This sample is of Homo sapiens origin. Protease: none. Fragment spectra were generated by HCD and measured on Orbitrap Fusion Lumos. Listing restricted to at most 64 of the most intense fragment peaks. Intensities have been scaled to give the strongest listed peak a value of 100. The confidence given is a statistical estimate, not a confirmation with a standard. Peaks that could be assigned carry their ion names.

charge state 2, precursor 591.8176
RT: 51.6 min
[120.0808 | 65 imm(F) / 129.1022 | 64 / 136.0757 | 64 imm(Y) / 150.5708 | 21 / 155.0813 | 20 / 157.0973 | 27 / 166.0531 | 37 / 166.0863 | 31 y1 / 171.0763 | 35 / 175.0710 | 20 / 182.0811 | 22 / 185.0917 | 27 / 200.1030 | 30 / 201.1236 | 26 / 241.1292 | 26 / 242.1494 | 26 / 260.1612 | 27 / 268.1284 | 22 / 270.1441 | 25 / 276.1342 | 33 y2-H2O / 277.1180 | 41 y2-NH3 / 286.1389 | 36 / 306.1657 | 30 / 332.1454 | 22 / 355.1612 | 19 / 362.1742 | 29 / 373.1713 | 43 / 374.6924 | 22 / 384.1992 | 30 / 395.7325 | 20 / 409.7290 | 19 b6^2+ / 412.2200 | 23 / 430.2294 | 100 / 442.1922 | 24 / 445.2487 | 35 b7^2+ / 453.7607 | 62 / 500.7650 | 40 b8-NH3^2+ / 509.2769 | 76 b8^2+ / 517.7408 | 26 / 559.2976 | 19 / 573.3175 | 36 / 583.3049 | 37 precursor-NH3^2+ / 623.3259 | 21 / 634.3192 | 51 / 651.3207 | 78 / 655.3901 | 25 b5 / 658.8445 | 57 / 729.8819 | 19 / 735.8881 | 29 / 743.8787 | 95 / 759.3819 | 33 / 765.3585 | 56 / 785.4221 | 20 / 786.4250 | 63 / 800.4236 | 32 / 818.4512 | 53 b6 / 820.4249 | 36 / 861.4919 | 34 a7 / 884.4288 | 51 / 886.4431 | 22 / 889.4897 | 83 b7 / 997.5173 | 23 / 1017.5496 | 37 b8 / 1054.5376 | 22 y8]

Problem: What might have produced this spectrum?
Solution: KQRELYAQF
Chance of being right: 99%